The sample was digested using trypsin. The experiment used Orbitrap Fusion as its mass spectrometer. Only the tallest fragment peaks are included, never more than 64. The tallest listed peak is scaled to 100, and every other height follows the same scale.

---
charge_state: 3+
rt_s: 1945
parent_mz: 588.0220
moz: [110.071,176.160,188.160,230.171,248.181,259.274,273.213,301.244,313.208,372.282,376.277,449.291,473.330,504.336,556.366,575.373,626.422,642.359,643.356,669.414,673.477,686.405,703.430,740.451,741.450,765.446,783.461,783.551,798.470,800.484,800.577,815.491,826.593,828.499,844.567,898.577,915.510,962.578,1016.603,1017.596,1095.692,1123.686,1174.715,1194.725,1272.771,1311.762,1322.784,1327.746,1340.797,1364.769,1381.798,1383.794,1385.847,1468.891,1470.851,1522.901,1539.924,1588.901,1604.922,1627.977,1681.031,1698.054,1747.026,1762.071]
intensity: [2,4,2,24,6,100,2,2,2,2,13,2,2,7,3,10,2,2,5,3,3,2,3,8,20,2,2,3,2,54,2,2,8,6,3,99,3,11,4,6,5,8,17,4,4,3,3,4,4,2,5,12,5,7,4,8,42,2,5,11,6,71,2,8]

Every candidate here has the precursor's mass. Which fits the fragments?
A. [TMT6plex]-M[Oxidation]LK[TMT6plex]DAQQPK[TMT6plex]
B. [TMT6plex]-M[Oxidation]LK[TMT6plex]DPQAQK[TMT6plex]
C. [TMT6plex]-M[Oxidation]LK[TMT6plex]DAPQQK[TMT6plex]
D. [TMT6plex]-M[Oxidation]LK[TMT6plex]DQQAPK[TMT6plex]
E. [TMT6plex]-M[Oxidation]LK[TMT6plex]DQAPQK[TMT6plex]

The answer is B, [TMT6plex]-M[Oxidation]LK[TMT6plex]DPQAQK[TMT6plex].

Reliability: almost certain
Peak labels:
  230.171 cleaved tag
  376.277 y(1)
  504.336 y(2)
  575.373 y(3)
  686.405 y(4)-NH3
  703.430 y(4)
  783.461 y(5)-NH3
  783.551 b(3)-CH4SO
  800.484 y(5)
  898.577 b(4)-CH4SO
  915.510 y(6)
  962.578 b(4)
  1123.686 b(6)-CH4SO
  1194.725 b(7)-CH4SO
  1272.771 y(7)
  1322.784 b(8)-CH4SO
  1385.847 y(8)